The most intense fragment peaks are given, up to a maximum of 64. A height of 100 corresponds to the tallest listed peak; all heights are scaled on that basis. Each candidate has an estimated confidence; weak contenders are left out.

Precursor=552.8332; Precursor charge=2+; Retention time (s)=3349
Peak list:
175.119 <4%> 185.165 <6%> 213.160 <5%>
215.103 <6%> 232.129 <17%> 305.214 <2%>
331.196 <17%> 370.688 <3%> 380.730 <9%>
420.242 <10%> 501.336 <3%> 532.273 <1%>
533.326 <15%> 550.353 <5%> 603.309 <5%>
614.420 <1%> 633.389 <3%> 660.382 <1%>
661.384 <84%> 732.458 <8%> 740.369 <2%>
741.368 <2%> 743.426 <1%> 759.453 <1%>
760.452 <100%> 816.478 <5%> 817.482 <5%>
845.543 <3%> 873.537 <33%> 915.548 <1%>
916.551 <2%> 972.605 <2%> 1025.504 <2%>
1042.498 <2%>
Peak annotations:
y2 +VN	232.129
b1 +(tmtpro)-D	420.242
b2 +I	533.326
b3 +Q	661.384
b4 +V	760.452
b5 +I	873.537
b6 +V	972.605
y2-NH3	215.103
b4-NH3	743.426
a3	633.389
a4	732.458
a5	845.543
internal VI-CO	185.165
internal VI	213.160
cleaved tag	305.214
Top candidate: (tmtpro)-DIQVIVN
Confidence: near certain
Other possibilities: -
Modifications: a TMTpro tag on the N-terminus; Elemental formula: C43[13C]7H86N10[15N]2O15; Calculated monoisotopic mass: 1103.6511 Da; Precursor mass error: +0.7 ppm; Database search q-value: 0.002; Species: Mus musculus; Peptide ends: one end was not made by the enzyme

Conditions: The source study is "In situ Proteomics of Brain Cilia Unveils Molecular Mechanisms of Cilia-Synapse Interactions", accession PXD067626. The specimen is from Mus musculus. Sample details: extract: streptavidin-enriched biotinylated proteins; fraction: fraction 4. Proteins were proteolysed with trypsin. The method of fragmentation was HCD.